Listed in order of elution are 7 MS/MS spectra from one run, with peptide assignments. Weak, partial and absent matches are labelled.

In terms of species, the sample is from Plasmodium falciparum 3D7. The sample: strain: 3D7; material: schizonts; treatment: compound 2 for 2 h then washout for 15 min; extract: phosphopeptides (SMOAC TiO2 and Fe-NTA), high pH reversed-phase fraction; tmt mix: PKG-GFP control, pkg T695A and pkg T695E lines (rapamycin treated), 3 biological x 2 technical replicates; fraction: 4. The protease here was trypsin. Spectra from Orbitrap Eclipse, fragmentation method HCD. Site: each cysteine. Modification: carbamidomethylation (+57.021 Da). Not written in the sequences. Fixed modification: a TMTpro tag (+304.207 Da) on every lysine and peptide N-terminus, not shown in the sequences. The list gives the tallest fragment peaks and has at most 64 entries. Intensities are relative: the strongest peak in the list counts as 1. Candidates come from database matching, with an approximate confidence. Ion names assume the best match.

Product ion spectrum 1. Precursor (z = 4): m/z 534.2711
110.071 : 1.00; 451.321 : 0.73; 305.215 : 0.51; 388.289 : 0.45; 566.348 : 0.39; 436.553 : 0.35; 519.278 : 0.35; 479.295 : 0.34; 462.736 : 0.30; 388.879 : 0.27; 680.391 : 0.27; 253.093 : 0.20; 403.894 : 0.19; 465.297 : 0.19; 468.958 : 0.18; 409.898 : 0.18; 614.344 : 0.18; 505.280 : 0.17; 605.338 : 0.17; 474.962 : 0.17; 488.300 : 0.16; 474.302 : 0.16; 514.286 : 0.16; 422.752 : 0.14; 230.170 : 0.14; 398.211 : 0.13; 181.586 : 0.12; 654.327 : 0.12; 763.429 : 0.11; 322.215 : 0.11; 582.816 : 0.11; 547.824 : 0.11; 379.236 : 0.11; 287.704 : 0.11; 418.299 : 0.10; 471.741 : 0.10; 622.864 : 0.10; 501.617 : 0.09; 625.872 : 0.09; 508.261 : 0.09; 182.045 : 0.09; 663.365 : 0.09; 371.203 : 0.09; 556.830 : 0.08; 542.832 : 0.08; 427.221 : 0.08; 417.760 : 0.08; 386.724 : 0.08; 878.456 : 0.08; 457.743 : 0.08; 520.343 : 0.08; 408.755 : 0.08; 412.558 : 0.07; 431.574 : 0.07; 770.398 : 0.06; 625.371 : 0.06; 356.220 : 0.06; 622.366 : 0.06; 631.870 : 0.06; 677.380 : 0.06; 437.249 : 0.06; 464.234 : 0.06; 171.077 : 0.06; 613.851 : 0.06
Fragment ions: 451.321 = y1; 566.348 = y2; 680.391 = y3; 418.299 = b1; 287.704 = b2²⁺; 371.203 = b3²⁺; 471.741 = b5²⁺; 398.211 = b7³⁺; 654.327 = b8²⁺; 436.553 = b8³⁺; 663.365 = y3-NH3; 763.429 = y4-CH4SO; 878.456 = y5-CH4SO; 322.215 = b3-H3PO4²⁺; 379.236 = b4-H3PO4²⁺; 422.752 = b5-H3PO4²⁺; 462.736 = b5-H2O²⁺; 479.295 = b6-H3PO4²⁺; 519.278 = b6-H2O²⁺; 547.824 = b7-H3PO4²⁺; 605.338 = b8-H3PO4²⁺; 253.093 = int HD; 110.071 = immonium H; 305.215 = intact tag
Assignment: IRS[Phospho]NSLHDM[Oxidation]NDK (confidence 98%)
Protein: Putative histone-lysine N-methyltransferase 1 (SET1, C6KTD2)

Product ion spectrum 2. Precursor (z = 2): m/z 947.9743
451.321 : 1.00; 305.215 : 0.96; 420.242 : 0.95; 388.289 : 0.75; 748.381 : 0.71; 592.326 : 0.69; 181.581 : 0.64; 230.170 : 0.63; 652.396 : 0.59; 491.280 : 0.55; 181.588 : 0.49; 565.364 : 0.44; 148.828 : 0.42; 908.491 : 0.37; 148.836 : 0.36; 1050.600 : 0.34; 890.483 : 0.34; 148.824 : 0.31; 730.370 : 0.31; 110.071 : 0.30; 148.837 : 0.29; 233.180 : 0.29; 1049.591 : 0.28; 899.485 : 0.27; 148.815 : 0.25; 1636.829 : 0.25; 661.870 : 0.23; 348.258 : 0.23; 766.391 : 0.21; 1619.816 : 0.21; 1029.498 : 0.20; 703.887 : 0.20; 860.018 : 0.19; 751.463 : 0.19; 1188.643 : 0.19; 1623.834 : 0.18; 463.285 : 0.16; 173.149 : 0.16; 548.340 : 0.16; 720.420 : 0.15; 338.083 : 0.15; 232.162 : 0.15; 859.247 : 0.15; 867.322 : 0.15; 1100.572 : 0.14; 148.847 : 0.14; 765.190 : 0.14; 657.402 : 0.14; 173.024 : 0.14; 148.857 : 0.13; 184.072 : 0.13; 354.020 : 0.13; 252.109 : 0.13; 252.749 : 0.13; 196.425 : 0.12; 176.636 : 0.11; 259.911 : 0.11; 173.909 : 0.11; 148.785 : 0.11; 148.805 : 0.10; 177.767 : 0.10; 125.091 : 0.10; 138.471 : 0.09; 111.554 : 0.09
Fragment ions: 451.321 = y1; 565.364 = y2; 652.396 = y3; 751.463 = y4; 1049.591 = y7; 420.242 = b1; 491.280 = b2; 592.326 = b3; 548.340 = y2-NH3; 748.381 = b5-H3PO4; 463.285 = a2; 305.215 = intact tag; 1050.600 = y7 isotope
Assignment: DATSS[Phospho]PSNVSNK (confidence 55%); else DATS[Phospho]SPSNVSNK (confidence 30%); else DATSSPS[Phospho]NVSNK (confidence 15%)
These differ only in where the modification sits.
Protein: Uncharacterized protein (PF3D7_1021700, Q8IJI6)

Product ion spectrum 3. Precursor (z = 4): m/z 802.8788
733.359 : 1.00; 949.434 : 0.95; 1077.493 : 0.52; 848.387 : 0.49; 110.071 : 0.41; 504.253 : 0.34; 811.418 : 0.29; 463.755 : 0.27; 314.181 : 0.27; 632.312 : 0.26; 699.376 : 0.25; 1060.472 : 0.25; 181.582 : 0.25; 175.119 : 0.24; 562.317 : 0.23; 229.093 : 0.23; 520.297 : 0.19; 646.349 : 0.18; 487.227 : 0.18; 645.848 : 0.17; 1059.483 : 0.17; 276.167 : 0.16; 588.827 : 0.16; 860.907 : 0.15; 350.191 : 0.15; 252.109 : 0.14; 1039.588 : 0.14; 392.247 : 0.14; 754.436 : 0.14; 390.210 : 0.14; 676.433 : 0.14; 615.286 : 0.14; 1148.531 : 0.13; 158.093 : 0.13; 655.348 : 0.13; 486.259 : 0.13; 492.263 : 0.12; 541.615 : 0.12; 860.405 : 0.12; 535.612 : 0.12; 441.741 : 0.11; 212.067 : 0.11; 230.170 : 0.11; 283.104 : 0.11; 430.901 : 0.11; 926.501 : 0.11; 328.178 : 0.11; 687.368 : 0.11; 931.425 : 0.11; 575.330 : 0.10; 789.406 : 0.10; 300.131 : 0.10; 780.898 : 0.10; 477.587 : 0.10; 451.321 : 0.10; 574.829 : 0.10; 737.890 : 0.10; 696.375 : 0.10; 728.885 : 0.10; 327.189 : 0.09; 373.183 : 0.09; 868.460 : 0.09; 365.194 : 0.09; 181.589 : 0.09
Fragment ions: 175.119 = y1; 276.167 = y2; 390.210 = y3; 504.253 = y4; 632.312 = y5; 733.359 = y6; 848.387 = y7; 949.434 = y8; 1077.493 = y9; 1148.531 = y10; 392.247 = b1; 860.405 = b12²⁺; 158.093 = y1-NH3; 373.183 = y3-NH3; 487.227 = y4-NH3; 615.286 = y5-NH3; 931.425 = y8-H2O; 1059.483 = y9-H2O; 1060.472 = y9-NH3; 562.317 = b3-H3PO4; 699.376 = b4-H3PO4; 350.191 = b4-H3PO4²⁺; 926.501 = b6-H3PO4; 463.755 = b6-H3PO4²⁺; 1039.588 = b7-H3PO4; 520.297 = b7-H3PO4²⁺; 588.827 = b8-H3PO4²⁺; 645.848 = b9-H3PO4²⁺; 696.375 = b10-H3PO4²⁺; 811.418 = b12-H3PO4²⁺; 229.093 = int NN; 252.109 = int HN; 300.131 = int NNA; 365.194 = int HIN; 110.071 = immonium H; 646.349 = b9-H3PO4²⁺ isotope; 860.907 = b12²⁺ isotope
Assignment: STS[Phospho]HINLHNTTEINNAQTDTQNNTR (confidence 60%); else ST[Phospho]SHINLHNTTEINNAQTDTQNNTR (confidence 35%)
These differ only in where the modification sits.
Protein: Uncharacterized protein (PF3D7_1014900, Q8IJP6)

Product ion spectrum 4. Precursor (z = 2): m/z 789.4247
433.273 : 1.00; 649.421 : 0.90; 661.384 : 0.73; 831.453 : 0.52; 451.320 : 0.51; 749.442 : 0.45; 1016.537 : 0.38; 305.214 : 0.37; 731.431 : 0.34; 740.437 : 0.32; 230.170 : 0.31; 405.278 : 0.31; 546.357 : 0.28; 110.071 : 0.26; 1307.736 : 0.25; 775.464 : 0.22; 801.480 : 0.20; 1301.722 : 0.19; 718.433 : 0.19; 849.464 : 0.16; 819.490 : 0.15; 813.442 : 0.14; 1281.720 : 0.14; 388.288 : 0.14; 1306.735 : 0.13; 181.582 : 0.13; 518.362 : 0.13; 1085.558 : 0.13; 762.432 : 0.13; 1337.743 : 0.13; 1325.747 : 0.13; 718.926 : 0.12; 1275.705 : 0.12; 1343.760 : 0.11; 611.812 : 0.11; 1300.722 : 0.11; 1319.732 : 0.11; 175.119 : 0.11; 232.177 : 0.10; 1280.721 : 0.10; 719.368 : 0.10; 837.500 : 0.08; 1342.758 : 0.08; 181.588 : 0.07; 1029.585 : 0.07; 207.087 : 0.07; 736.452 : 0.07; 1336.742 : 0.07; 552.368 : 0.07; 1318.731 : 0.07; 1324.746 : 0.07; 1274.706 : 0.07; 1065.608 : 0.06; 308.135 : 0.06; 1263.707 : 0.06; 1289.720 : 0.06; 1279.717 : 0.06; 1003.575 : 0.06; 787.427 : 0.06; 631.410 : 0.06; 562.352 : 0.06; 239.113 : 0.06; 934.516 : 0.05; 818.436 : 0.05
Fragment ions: 451.320 = y1; 552.368 = y2; 649.421 = y3; 433.273 = b1; 546.357 = b2; 661.384 = b3; 762.432 = b4; 631.410 = y3-H2O; 819.490 = y5-H3PO4; 934.516 = y6-H3PO4; 831.453 = b5-H3PO4; 405.278 = a1; 518.362 = a2; 740.437 = prec-H3PO4²⁺; 305.214 = intact tag
Assignment: QIDTS[Phospho]PTK (confidence 98%)
Protein: F-box domain-containing protein (PF3D7_0614700, C6KSY8)

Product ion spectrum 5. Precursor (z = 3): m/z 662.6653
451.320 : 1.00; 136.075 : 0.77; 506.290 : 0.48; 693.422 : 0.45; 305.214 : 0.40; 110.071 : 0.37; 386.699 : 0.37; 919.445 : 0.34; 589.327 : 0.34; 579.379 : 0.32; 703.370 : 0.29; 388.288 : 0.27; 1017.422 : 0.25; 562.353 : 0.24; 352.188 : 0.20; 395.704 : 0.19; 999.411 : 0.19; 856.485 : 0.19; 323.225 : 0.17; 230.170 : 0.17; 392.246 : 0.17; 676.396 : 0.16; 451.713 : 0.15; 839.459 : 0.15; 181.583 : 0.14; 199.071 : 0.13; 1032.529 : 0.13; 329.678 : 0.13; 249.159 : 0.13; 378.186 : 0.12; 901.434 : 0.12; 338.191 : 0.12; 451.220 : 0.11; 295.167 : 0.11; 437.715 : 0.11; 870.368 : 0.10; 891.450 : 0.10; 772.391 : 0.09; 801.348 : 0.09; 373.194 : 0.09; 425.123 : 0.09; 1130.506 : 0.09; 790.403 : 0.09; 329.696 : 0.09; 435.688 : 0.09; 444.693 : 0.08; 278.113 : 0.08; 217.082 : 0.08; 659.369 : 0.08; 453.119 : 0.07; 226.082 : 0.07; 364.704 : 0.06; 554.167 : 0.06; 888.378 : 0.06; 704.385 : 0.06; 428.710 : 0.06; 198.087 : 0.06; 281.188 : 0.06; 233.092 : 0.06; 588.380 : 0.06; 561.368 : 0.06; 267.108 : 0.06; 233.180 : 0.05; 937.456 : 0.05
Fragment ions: 451.320 = y1; 579.379 = y2; 693.422 = y3; 856.485 = y4; 392.246 = b1; 506.290 = b2; 801.348 = b4; 888.378 = b5; 1017.422 = b6; 1130.506 = b7; 561.368 = y2-H2O; 562.353 = y2-NH3; 676.396 = y3-NH3; 839.459 = y4-NH3; 589.327 = b3-H3PO4; 703.370 = b4-H3PO4; 790.403 = b5-H3PO4; 870.368 = b5-H2O; 919.445 = b6-H3PO4; 999.411 = b6-H2O; 1032.529 = b7-H3PO4; 199.071 = int SE-H2O; 217.082 = int SE; 278.113 = int YN; 136.075 = immonium Y; 305.214 = intact tag
Assignment: SNT[Phospho]NSELYNQK (confidence 99%)
Protein: Eukaryotic translation initation factor 4 gamma (PF3D7_1312900, C0H5B1)

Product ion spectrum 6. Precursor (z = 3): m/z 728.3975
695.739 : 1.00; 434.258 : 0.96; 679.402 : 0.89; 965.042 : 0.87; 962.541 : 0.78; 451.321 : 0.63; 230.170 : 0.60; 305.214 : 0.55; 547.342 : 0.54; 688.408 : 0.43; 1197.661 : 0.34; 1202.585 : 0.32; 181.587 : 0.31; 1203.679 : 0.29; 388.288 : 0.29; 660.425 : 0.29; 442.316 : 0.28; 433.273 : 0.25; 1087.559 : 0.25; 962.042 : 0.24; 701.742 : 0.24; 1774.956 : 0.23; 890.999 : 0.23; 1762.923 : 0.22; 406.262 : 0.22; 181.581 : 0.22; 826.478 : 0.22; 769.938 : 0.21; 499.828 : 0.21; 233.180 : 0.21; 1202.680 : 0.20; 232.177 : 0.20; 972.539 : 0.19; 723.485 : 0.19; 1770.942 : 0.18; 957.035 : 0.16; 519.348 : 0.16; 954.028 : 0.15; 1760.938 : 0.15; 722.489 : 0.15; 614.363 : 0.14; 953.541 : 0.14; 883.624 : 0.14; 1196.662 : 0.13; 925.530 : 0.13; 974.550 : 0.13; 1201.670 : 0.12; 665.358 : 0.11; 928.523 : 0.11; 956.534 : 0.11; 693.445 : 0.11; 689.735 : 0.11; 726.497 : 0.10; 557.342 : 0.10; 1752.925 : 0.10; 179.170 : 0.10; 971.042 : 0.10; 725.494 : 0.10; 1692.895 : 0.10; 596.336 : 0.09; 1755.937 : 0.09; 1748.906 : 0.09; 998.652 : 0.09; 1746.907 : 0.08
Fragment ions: 451.321 = y1; 883.624 = y2; 442.316 = y2²⁺; 998.652 = y3; 499.828 = y3²⁺; 557.342 = y4²⁺; 614.363 = y5²⁺; 434.258 = b1; 547.342 = b2; 660.425 = b3; 769.938 = y8-H3PO4²⁺; 826.478 = y9-H3PO4²⁺; 972.539 = b6-H3PO4; 1087.559 = b7-H3PO4; 1202.585 = b8-H3PO4; 406.262 = a1; 519.348 = a2; 695.739 = prec-H3PO4³⁺; 305.214 = intact tag
Assignment: EIIS[Phospho]ENDDKK (confidence 99%)
Protein: Uncharacterized protein (PF3D7_1451200, Q8IKW4)

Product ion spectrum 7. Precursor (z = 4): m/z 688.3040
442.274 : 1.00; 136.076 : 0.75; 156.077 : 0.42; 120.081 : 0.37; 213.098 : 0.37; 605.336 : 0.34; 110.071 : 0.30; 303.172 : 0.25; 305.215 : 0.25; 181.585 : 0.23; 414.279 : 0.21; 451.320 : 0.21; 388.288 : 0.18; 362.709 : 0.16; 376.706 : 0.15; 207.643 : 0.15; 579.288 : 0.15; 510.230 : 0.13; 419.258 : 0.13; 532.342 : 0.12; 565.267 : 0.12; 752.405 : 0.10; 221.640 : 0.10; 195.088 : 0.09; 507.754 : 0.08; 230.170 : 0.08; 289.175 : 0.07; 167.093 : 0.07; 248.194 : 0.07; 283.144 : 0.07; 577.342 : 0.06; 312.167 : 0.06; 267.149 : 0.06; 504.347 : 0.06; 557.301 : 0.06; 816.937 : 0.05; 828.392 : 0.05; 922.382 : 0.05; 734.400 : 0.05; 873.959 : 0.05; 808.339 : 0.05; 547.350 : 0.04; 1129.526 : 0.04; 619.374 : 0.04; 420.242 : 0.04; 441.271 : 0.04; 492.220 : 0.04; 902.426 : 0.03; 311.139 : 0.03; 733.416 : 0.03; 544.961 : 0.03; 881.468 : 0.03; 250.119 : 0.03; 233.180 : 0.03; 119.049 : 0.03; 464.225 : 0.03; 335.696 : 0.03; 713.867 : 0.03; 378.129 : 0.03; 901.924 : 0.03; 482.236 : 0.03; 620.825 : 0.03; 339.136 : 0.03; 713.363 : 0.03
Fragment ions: 156.077 = y1; 213.098 = y2; 312.167 = y3; 339.136 = y6²⁺; 442.274 = b1; 221.640 = b1²⁺; 605.336 = b2; 303.172 = b2²⁺; 752.405 = b3; 376.706 = b3²⁺; 507.754 = b5²⁺; 1129.526 = b6; 565.267 = b6²⁺; 816.937 = b8²⁺; 544.961 = b8³⁺; 873.959 = b9²⁺; 195.088 = y2-H2O; 482.236 = y5-H3PO4; 579.288 = y6-H3PO4; 734.400 = b3-H2O; 881.468 = b4-H2O; 414.279 = a1; 577.342 = a2; 283.144 = int YF-CO; 311.139 = int YF; 378.129 = int FDD; 504.347 = int AK; 547.350 = int KN; 619.374 = int DAK; 733.416 = int DAKN; 110.071 = immonium H; 120.081 = immonium F; 136.076 = immonium Y; 305.215 = intact tag
Assignment: HYFFDDAKNS[Phospho]CPS[Phospho]TVGH (confidence 75%); else HYFFDDAKNS[Phospho]CPST[Phospho]VGH (confidence 20%)
These differ only in where the modification sits.
Protein: Uncharacterized protein (PF3D7_1105300, Q8IIU9)